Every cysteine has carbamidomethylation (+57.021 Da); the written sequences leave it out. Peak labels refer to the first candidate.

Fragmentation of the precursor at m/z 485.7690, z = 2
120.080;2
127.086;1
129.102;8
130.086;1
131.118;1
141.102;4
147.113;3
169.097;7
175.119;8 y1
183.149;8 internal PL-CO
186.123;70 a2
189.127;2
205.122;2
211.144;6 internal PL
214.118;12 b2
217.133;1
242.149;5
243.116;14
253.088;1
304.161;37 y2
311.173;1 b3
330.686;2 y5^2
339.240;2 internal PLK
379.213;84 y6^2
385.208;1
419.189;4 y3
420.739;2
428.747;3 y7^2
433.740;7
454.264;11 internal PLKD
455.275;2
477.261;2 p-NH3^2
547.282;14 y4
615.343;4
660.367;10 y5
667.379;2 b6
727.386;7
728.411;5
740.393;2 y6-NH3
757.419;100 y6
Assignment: NVPLKDER (confident, 99%)
Modified residues: none
Molecular formula: C41H71N13O14
Calculated monoisotopic mass: 969.5243 Da
Bonds covered: 7 of 7
Neutral mass: 969.523 Da

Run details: Conditions of this sample: run type: standard. Fragmentation method: HCD. Origin: chemical peptide synthesis.